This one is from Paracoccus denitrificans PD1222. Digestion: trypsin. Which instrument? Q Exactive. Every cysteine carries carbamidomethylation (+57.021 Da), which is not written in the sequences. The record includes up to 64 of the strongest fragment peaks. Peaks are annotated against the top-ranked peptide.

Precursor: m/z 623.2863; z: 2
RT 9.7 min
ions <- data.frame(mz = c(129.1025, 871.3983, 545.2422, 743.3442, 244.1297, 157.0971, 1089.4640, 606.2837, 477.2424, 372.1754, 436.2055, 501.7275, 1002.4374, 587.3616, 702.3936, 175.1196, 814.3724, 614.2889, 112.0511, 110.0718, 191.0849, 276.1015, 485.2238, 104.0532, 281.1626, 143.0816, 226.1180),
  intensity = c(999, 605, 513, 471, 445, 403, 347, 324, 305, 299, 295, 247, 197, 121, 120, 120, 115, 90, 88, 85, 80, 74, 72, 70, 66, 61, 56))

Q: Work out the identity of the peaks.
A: y_1 at 175.1196, y_4 at 477.2424, y_5 at 606.2837, y_6 at 743.3442, y_6++ at 372.1754, y_7 at 814.3724, y_8 at 871.3983, y_8++ at 436.2055, y_9 at 1002.4374, y_9++ at 501.7275, y_10 at 1089.4640, y_10++ at 545.2422, b_2 at 157.0971, b_3 at 244.1297, b_3-H2O at 226.1180, b_6-H2O at 485.2238, a_2 at 129.1025, parent-H2O++ at 614.2889, internal SMG at 276.1015, Imm-M at 104.0532, Imm-H at 110.0718

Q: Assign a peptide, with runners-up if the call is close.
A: GVSMGAHESQSR
ID confidence: 0.99

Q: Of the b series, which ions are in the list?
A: b2 and b3.

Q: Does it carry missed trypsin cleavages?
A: Count: 0.

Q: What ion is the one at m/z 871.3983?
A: At m/z 871.3983: y_8, corresponding to the last 8 residues (GAHESQSR), charge 1+.